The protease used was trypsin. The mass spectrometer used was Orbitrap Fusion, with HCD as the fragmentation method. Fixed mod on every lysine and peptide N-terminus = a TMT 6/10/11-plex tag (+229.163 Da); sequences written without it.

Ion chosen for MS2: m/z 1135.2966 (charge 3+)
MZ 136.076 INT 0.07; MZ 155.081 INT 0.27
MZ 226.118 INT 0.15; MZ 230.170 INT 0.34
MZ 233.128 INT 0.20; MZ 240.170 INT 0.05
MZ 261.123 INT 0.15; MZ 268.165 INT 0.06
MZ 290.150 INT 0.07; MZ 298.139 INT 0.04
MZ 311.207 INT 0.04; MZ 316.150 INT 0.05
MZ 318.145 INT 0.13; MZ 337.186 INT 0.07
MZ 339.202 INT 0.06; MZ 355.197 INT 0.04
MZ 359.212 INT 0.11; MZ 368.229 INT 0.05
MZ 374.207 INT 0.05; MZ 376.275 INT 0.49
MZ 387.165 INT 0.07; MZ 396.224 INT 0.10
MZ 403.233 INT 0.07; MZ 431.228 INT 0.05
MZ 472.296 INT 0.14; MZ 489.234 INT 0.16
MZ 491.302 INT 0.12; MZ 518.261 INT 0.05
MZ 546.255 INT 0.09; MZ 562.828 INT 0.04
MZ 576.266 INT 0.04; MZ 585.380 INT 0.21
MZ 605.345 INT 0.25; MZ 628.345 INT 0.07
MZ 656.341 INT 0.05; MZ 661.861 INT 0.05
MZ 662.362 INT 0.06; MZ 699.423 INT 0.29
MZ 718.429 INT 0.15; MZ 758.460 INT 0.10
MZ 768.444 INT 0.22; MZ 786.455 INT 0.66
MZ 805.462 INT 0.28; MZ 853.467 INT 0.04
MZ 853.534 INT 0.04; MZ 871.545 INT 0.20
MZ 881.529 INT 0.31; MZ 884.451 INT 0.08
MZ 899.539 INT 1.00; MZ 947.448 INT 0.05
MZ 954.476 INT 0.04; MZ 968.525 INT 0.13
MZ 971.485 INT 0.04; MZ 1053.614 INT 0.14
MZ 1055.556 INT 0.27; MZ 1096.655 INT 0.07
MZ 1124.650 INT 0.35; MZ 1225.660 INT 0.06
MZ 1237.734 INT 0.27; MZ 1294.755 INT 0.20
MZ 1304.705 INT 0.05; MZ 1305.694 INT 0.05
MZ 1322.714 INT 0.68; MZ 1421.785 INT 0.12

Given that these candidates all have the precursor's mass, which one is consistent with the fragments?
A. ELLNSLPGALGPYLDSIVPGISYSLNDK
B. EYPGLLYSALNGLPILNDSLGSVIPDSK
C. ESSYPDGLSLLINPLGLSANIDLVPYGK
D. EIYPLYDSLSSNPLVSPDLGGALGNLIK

A
Series b and y, matched ions: 22 for A, 2 for B, 2 for C and 3 for D.

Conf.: confident
Identified fragments:
ion	m/z
y1	376.275
y2	491.302
y3	605.345
y4	718.429
y5	805.462
y5^2	403.233
y6	968.525
y7	1055.556
y9	1225.660
y10	1322.714
y10^2	661.861
y11	1421.785
b1	359.212
b2	472.296
b3	585.380
b4	699.423
b5	786.455
b6	899.539
b8	1053.614
b9	1124.650
b10	1237.734
b11	1294.755
y10-18	1304.705
y10-17	1305.694
b5-18	768.444
b6-18	881.529
a5	758.460
a6	871.545
a9	1096.655
int. PG	155.081
int. PGA	226.118
int. PY-28	233.128
int. PY	261.123
int. LPG	268.165
int. LDS-18	298.139
int. LDS	316.150
int. GPY	318.145
int. LPGA	339.202
int. SLPG	355.197
int. PYL	374.207
int. PGALG	396.224
int. LGPY	431.228
int. PYLD	489.234
int. PGISY	518.261
int. PYLDS	576.266
imm. Y	136.076
whole tag	230.170
y10^2+i	662.362